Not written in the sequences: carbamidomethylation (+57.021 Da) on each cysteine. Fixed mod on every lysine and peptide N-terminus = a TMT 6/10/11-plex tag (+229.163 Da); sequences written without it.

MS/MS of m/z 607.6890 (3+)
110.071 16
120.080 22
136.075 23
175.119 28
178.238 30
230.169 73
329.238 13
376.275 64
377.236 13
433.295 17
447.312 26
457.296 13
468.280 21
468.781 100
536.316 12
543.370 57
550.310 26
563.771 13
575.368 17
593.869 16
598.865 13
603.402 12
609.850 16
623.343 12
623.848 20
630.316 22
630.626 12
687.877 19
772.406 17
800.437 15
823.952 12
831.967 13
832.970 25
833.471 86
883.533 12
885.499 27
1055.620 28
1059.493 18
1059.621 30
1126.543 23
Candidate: KAYDYFQAK (0.98)
Formula: C78[13C]12H136N15[15N]3O21; Matched intensity: 40%; Bond coverage: 5 of 8; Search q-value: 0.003; Measured neutral mass: 1820.045 Da; Order not fixed by the main ion series: K1-D4
Interpreted peaks: 120.080 imm F; 136.075 imm Y; 230.169 whole tag; 376.275 y1; 447.312 y2; 468.781 b4^2; 550.310 b5^2; 575.368 y3; 623.848 b6^2; 687.877 b7^2; 885.499 y5

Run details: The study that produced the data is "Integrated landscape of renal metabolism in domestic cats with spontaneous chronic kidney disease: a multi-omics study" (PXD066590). Sample origin: Felis catus. Experimental condition: material: kidney cortex. Digestion protease: trypsin. MS/MS acquired on Orbitrap Fusion Lumos.